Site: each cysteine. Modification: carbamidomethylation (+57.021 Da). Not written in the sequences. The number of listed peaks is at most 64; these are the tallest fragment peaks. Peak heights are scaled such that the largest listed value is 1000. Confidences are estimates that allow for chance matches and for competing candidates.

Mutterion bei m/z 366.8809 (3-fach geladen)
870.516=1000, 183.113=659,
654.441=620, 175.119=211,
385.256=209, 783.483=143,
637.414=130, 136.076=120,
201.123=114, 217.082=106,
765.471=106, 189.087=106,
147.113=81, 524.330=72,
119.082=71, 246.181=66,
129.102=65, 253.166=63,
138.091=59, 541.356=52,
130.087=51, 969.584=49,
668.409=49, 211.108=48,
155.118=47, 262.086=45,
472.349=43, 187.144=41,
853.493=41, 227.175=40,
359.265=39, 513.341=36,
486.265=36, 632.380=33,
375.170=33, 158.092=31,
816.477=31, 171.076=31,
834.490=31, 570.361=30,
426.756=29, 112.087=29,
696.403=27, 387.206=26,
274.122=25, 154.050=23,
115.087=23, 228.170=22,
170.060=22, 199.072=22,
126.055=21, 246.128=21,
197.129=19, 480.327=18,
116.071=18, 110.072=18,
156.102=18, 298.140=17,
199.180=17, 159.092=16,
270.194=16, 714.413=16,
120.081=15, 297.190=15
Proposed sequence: EVSELRPIR - 99%
Modified residues: none | Chemical formula: C47H83N15O15 | Theoretical neutral mass: 1097.6193 Da | Share of listed intensity explained: 60% | Measured neutral mass: 1097.621 Da
Peak labels: y1 at 175.12; y3 at 385.26; y4 at 541.36; y5 at 654.44; y6 at 783.48; y7 at 870.52; y8 at 969.58; y1-NH3 at 158.09; y2-H2O at 270.19; y4-NH3 at 524.33; y5-NH3 at 637.41; y6-H2O at 765.47; y7-NH3 at 853.49; y7-H2O^2 at 426.76; b2-H2O at 211.11; b3-H2O at 298.14; a2 at 201.12; internal SE-CO at 189.09; internal SE-H2O at 199.07; internal SE at 217.08; internal LRPI at 480.33; internal SELR at 486.27; imm. R-NH3 at 112.09

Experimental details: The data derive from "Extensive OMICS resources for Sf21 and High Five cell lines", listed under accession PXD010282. Species in the dataset: Spodoptera frugiperda and Trichoplusia ni. Sample details: strain: Sf21; material: cells; extract: tryptic peptides, high pH reversed-phase prefractionated; method: MaxQuant Andromeda peak list, HCD FTMS. The digesting enzyme was trypsin. Charge deconvolution was applied to those fragments whose charge was readable.